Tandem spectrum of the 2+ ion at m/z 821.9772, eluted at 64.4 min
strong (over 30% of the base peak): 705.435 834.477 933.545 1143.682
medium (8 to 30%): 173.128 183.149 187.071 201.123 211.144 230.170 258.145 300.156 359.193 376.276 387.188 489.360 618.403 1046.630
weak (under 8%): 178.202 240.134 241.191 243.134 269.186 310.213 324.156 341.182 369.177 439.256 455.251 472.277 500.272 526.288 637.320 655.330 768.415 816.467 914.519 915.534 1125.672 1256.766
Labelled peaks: 1143.682 is y8, 933.545 is y6, 705.435 is y4, 834.477 is y5, 376.276 is y1, 489.360 is y2, 173.128 is a2, 387.188 is b4, 201.123 is b2, 183.149 is int(IP-CO), 258.145 is b3, 211.144 is int(IP), 187.071 is int(GE), 618.403 is y3, 359.193 is a4, 1046.630 is y7, 230.170 is intact tag, 300.156 is int(LGE), 310.213 is int(PIV), 816.467 is y5-H2O, 369.177 is b4-H2O, 1125.672 is y8-H2O, 439.256 is int(PIVE), 655.330 is int(PIVESE), 243.134 is int(EI), 472.277 is a5, 1256.766 is y9, 240.134 is b3-H2O, 526.288 is int(PIVES), 915.534 is y6-H2O, 500.272 is b5
Proposed sequence: SLGEIPIVESEIK[TMT6plex] [0.99]
Modified residues: a TMT 6/10/11-plex tag on K13 | Share of listed intensity explained: 95% | Backbone bonds with an ion: 11 of 12 | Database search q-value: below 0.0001 | Protein's organism: Mus musculus | Residues the ladder does not order: S1-L2

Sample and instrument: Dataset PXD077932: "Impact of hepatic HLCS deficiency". In terms of species, the sample is from Mus musculus. Cleavage enzyme: trypsin. Peptides were fragmented with HCD and the spectra were recorded on Orbitrap Fusion Lumos.